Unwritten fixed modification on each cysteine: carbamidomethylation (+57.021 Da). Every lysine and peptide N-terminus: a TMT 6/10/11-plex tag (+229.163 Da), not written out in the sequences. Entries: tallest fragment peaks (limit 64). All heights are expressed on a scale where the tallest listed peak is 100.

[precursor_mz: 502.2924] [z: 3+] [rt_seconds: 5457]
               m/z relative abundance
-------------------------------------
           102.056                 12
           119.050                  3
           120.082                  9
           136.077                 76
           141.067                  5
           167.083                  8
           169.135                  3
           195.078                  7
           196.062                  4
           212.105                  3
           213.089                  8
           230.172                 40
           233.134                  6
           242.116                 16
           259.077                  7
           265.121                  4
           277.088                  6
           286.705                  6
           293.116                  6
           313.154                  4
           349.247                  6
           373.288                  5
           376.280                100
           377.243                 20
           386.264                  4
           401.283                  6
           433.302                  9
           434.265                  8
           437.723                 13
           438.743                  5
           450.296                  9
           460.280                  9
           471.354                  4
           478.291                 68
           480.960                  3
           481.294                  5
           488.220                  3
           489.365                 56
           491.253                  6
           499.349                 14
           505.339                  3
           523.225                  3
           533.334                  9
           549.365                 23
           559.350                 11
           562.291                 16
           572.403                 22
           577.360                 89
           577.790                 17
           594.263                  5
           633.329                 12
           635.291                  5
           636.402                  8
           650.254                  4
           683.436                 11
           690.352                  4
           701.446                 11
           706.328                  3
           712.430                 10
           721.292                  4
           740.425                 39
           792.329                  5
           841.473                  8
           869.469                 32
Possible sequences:
- FTVYEM(ox)IK | very high
Modified residues: oxidation on M6 | Calculated mass: 1503.8413 Da | Explained intensity: 74% | Bond coverage: 7 of 7 | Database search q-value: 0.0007 | Protein's organism: Desulfitobacterium hafniense | Residues the ladder does not order: none
Ions assigned: y1 376.280, y2 489.365, y3 636.402, b1 377.243, b2 478.291, b3 577.360, b4 740.425, b5 869.469, y2-H2O 471.354, y3-CH4SO 572.403, y4-CH4SO 701.446, b2-H2O 460.280, b3-H2O 559.350, a1 349.247, a2 450.296, a3 549.365, a4 712.430, a5 841.473, prec-CH4SO+++ 480.960, int EM(ox)-H2O 259.077, int YE-CO 265.121, int EM(ox) 277.088, int YE 293.116, imm E 102.056, imm F 120.082, imm Y 136.077, cleaved tag 230.172, prec-CH4SO+++ M+1 481.294

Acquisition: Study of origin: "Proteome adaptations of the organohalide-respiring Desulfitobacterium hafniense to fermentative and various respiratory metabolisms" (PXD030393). The biological source of the sample is Desulfitobacterium hafniense DCB-2. Conditions of this sample: strain: DCB-2; material: cells; extract: OFF-Gel peptide fraction; fraction: 07. Proteolysis: trypsin. Acquisition details: instrument Orbitrap Fusion Lumos, fragmentation HCD.